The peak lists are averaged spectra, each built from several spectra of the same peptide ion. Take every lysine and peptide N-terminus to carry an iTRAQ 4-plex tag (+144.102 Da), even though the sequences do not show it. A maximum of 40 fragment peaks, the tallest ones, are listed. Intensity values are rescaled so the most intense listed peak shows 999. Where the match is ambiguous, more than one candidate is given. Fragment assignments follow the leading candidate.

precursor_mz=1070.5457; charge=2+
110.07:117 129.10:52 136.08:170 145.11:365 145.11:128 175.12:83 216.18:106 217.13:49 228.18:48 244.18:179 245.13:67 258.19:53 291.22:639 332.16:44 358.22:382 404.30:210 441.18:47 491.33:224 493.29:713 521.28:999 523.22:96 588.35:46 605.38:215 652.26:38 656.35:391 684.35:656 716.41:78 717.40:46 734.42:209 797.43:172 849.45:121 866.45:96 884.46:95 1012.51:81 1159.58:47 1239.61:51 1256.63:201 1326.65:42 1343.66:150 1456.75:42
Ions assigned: 136.08 is imm. Y; 145.11 is tag ion; 216.18 is a1; 217.13 is internal-PF-CO; 244.18 is b1; 245.13 is internal-PF; 291.22 is y1; 332.16 is internal-SPF; 358.22 is b2; 404.30 is y2; 441.18 is internal-NYY; 491.33 is y3; 493.29 is a3; 521.28 is b3; 523.22 is internal-PFYD; 588.35 is y4-NH3; 605.38 is y4; 652.26 is internal-PFYDE; 656.35 is a4; 684.35 is b4; 716.41 is y5-H2O; 717.40 is y5-H2O isotope; 734.42 is y5; 797.43 is b5; 849.45 is y6; 866.45 is b6-H2O; 884.46 is b6; 1012.51 is y7; 1159.58 is y8; 1239.61 is y9-NH3; 1256.63 is y9; 1326.65 is y10-NH3; 1343.66 is y10; 1456.75 is y11
Sequence: VNYYISPFYDENSIK, probability 0.99
Modified residues: only the fixed ones | Calculated mass: 2139.0768 Da | Protein: Merozoite surface protein P92 (PF92, Q8ID66) | Order not fixed by the main ion series: none

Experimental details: The sample analysed here came from Plasmodium falciparum. Tandem mass spectra were obtained by HCD.